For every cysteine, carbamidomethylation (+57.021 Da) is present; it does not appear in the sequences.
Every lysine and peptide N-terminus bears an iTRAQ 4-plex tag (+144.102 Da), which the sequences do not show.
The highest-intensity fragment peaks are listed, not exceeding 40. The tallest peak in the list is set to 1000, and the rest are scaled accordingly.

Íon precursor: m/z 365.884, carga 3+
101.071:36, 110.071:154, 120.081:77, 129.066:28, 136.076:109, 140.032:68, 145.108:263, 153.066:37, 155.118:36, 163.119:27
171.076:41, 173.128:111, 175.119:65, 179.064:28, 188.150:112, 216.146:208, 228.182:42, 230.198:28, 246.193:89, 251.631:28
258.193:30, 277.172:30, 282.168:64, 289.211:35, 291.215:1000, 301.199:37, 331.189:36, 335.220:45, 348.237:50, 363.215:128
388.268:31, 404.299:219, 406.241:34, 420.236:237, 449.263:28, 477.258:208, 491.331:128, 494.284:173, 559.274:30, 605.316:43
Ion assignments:
- y(1) +K, 291.215
- y(2) +L, 404.299
- y(3) +S, 491.331
- b(1) +A, 216.146
- b(2) +F, 363.215
- b(3) +G, 420.236
- b(4) +G, 477.258
- b(5) +Q, 605.316
- a(1), 188.150
- a(2), 335.220
- a(4), 449.263
- Q immonium, 101.071
- F immonium, 120.081
- tag ion, 145.108
Proposed peptide: AFGGQSLK, 99%
Elemental formula: C44[13C]6H82N12[15N]2O13
Bond coverage: 7 of 7
Protein match: Succinate dehydrogenase [ubiquinone] flavoprotein subunit, mitochondrial (Sdha, Q8K2B3)
Position in protein: 172-179
Observed mass: 1094.630 Da
Stretches of unproven order: none

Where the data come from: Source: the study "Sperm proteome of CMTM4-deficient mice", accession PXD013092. Organism of origin: Mus musculus. The peptides result from digestion with trypsin. The spectra were recorded on Q Exactive.